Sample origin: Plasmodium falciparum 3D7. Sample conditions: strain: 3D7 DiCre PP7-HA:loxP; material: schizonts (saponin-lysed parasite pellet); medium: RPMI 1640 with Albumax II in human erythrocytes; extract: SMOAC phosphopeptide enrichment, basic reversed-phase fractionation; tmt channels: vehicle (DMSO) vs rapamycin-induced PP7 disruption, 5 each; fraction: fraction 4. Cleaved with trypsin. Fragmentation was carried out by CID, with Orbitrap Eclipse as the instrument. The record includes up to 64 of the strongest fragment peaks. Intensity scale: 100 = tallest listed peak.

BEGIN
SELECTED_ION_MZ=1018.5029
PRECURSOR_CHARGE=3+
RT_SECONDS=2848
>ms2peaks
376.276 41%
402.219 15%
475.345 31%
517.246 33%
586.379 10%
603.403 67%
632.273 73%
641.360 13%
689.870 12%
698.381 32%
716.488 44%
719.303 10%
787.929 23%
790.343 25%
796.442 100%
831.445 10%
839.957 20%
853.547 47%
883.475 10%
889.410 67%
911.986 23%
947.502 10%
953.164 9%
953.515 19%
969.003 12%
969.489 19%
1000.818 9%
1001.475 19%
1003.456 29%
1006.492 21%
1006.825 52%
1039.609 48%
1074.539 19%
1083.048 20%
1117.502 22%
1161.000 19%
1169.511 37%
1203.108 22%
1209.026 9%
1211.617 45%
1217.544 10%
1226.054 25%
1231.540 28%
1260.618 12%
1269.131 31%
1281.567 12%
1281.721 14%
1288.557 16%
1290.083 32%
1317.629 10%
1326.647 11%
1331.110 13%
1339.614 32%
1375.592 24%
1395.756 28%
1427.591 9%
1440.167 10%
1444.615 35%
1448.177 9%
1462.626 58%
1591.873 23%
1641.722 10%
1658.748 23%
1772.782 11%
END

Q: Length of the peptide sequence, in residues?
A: The peptide has 25 residues.

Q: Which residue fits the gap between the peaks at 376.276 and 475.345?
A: The interval measures 99.069 and matches valine (V), residue mass 99.068.

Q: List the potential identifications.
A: [TMT6plex]-GDDDSAVNNNGSSPVNNQGEHIQVK[TMT6plex] - 99%

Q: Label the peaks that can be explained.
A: 376.276 is y_1; 402.219 is b_2; 475.345 is y_2; 517.246 is b_3; 586.379 is y_3-NH3; 603.403 is y_3; 632.273 is b_4; 641.360 is y_9++; 689.870 is y_10-NH3++; 698.381 is y_10++; 716.488 is y_4; 719.303 is b_5; 787.929 is y_12-NH3++; 790.343 is b_6; 796.442 is y_12++; 831.445 is y_13-NH3++; 839.957 is y_13++; 853.547 is y_5; 883.475 is y_14++; 889.410 is b_7; 911.986 is y_15++; 969.003 is y_16++; 1003.456 is b_8; 1039.609 is y_7; 1074.539 is y_18-NH3++; 1083.048 is y_18++; 1117.502 is b_9; 1161.000 is b_21-NH3++; 1169.511 is b_21++; 1203.108 is y_21-NH3++; 1211.617 is y_21++; 1217.544 is b_22-NH3++; 1226.054 is b_22++; 1231.540 is b_10; 1260.618 is y_22-NH3++; 1269.131 is y_22++; 1281.567 is b_23-NH3++; 1281.721 is y_9; 1288.557 is b_11; 1290.083 is b_23++; 1317.629 is y_23-H2O++; 1326.647 is y_23++; 1331.110 is b_24-NH3++; 1339.614 is b_24++; 1375.592 is b_12; 1395.756 is y_10; 1444.615 is b_13-H2O; 1462.626 is b_13; 1591.873 is y_12; 1641.722 is b_15-NH3; 1658.748 is b_15; 1772.782 is b_16

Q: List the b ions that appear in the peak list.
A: b2, b3, b4, b5, b6, b7, b8, b9, b10, b11, b12, b13, b15, b16, b21, b22, b23 and b24.

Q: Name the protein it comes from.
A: Small ubiquitin-related modifier (PF3D7_0505800, Q8I444), residues 2 to 26.

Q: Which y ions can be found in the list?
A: y1, y2, y3, y4, y5, y7, y9, y10, y12, y13, y14, y15, y16, y18, y21, y22 and y23.

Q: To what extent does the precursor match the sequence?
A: The theoretical value, m/z 1018.5023, yields a relative error of +0.6 ppm.